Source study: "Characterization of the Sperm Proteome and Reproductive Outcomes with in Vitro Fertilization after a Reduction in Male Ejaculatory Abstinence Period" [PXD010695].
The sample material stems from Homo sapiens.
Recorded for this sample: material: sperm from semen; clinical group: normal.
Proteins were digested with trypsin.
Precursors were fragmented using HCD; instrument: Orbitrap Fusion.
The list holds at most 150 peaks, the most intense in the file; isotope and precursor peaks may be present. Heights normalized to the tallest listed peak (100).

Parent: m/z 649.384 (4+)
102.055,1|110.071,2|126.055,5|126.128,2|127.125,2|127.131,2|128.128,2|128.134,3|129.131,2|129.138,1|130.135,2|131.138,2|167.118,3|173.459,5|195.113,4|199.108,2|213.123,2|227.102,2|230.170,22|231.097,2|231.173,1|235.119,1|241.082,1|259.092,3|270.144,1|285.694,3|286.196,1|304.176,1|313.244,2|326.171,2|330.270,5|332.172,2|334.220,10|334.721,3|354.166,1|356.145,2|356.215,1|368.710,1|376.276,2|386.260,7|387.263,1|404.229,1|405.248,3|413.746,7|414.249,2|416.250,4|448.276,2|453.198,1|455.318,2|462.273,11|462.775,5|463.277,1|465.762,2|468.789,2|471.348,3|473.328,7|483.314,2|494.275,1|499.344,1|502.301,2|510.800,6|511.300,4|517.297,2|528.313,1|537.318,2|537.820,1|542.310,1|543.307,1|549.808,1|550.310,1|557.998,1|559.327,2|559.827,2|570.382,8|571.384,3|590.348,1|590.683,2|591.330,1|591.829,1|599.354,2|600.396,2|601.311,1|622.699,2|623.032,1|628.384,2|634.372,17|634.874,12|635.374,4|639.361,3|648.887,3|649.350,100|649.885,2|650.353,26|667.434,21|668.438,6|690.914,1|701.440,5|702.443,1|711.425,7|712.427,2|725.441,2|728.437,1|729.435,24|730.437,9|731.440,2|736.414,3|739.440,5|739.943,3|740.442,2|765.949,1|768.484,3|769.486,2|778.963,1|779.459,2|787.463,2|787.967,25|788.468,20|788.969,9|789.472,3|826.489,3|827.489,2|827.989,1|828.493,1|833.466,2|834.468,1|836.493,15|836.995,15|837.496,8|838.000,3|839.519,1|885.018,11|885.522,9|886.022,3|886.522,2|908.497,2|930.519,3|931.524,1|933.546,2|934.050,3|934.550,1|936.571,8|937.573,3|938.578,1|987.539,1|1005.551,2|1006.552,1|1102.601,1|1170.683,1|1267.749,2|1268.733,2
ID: EEIK[+229.1629]PPPPPLPPHPATPPPK[+229.1629] [0.99]
Calculated mass: 2593.5038 Da
Matched intensity: 68%
Cleavages seen: 17 of 19
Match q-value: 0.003
Fragment annotation: 787.967 y13²⁺ | 729.435 b4 | 230.170 cleaved tag | 667.434 y4 | 788.468 y13²⁺ M+1 | 634.372 y10²⁺ | 836.995 y14²⁺ M+1 | 836.493 y14²⁺ | 634.874 y10²⁺ M+1 | 462.273 b6²⁺ | 885.018 y15²⁺ | 334.220 y4²⁺ | 788.969 y13²⁺ M+2 | 730.437 b4 M+1 | 885.522 y15²⁺ M+1 | 570.382 y3 | 936.571 y7 | 837.496 y14²⁺ M+2 | 473.328 y2 | 413.746 b5²⁺ | 711.425 b4-H2O | 668.438 y4 M+1 | 510.800 b7²⁺ | 701.440 a4 | 462.775 b6²⁺ M+1 | 739.440 y12²⁺ | 195.113 int. PP | 635.374 y10²⁺ M+2 | 511.300 b7²⁺ M+1 | 739.943 y12²⁺ M+1 | 789.472 y13²⁺ M+3 | 937.573 y7 M+1 | 886.022 y15²⁺ M+2 | 405.248 int. PPPL | 259.092 b2 | 571.384 y3 M+1 | 285.694 y3²⁺ | 826.489 b5 | 334.721 y4²⁺ M+1 | 838.000 y14²⁺ M+3 | 768.484 y5 | 167.118 int. PP-CO | 471.348 int. IK[+229.1629] | 639.361 int. PPLPPH | 934.050 y16²⁺ M+1 | 128.134 reporter | 376.276 y1 | 933.546 y16²⁺ | 129.131 reporter | 599.354 int. PPPPPL | 126.128 reporter | 712.427 b4-H2O M+1 | 731.440 b4 M+2 | 414.249 b5²⁺ M+1 | 110.071 immonium H | 740.442 y12²⁺ M+2 | 559.327 b8²⁺ | 231.097 a2 | 600.396 int. EIK[+229.1629] | 886.522 y15²⁺ M+3 | 827.489 b5 M+1 | 468.789 y7²⁺ | 127.131 reporter | 128.128 reporter | 127.125 reporter | 455.318 y2-H2O | 779.459 y13-NH3²⁺ | 332.172 int. PPH | 131.138 reporter | 590.683 y15³⁺ M+1 | 130.135 reporter | 199.108 int. TP | 622.699 y16³⁺ | 769.486 y5 M+1 | 502.301 int. PPPPL | 537.318 y8²⁺ | 559.827 b8²⁺ M+1 | 129.138 reporter | 241.082 b2-H2O | 1170.683 y9 | 356.215 b4-H2O²⁺ | 235.119 int. PH | 590.348 y15³⁺ | 601.311 int. PPHPAT | 463.277 b6²⁺ M+2 | 270.144 int. PAT | 623.032 y16³⁺ M+1 | 778.963 y13-H2O²⁺ | 231.173 cleaved tag M+1 | 702.443 a4 M+1 | 354.166 b3-H2O | 828.493 b5 M+2 | 528.313 y8-H2O²⁺ | 102.055 a1 | 690.914 y11²⁺ | 934.550 y16²⁺ M+2 | 557.998 y14³⁺ | 537.820 y8²⁺ M+1 | 938.578 y7 M+2 | 839.519 y6 | 542.310 int. PLPPH | 286.196 y3²⁺ M+1